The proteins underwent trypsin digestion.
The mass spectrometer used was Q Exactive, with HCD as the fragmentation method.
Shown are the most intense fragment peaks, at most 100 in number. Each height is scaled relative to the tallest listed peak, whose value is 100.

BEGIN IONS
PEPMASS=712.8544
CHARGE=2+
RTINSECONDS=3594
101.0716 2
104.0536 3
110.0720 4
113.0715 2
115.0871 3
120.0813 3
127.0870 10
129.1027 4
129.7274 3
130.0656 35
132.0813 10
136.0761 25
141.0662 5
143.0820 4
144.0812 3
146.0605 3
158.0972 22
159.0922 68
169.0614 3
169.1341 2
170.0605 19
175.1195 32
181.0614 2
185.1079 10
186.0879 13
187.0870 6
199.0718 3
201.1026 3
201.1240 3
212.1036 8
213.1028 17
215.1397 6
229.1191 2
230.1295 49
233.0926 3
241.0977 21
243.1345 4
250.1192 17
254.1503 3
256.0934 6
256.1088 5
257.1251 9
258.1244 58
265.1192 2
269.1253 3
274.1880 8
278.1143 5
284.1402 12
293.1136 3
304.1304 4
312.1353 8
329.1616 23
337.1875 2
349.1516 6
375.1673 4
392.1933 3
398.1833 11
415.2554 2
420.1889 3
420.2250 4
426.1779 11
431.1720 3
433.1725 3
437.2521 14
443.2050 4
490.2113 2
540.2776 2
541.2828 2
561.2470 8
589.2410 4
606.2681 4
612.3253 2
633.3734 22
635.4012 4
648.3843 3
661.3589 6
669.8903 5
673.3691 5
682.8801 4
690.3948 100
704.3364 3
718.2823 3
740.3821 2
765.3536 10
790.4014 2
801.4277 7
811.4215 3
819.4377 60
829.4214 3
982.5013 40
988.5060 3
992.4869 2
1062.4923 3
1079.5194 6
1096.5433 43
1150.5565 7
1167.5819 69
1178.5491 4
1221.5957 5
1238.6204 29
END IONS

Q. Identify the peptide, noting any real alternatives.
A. {"WAANYEGPVYVR": "high"}

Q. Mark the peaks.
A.
| m/z | ion |
|---|---|
| 115.0871 | internal AA-CO |
| 136.0761 | imm. Y |
| 143.0820 | internal AA |
| 159.0922 | imm. W |
| 175.1195 | y1 |
| 186.0879 | internal AN |
| 230.1295 | a2 |
| 250.1192 | internal NY-CO |
| 254.1503 | internal GPV |
| 257.1251 | internal AAN |
| 258.1244 | b2 |
| 265.1192 | internal YE-CO |
| 274.1880 | y2 |
| 278.1143 | internal NY |
| 293.1136 | internal YE |
| 329.1616 | b3 |
| 337.1875 | y6-NH3 2+ |
| 349.1516 | internal ANY |
| 420.1889 | internal AANY |
| 420.2250 | y3-NH3 |
| 426.1779 | b4-NH3 |
| 437.2521 | y3 |
| 443.2050 | b4 |
| 589.2410 | b5-NH3 |
| 606.2681 | b5 |
| 633.3734 | y5 |
| 673.3691 | y6-NH3 |
| 690.3948 | y6 |
| 704.3364 | parent-NH3 2+ |
| 718.2823 | b6-NH3 |
| 801.4277 | y7-H2O |
| 819.4377 | y7 |
| 982.5013 | y8 |
| 1079.5194 | y9-NH3 |
| 1096.5433 | y9 |
| 1150.5565 | y10-NH3 |
| 1167.5819 | y10 |
| 1221.5957 | y11-NH3 |
| 1238.6204 | y11 |

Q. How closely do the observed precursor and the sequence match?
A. The computed m/z is 712.8515; the error is therefore +4.1 ppm.

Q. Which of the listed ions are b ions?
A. b2, b3, b4 and b5.

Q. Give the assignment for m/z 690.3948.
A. Ion y6 is the peak at m/z 690.3948: the last 6 residues (GPVYVR), charge 1+.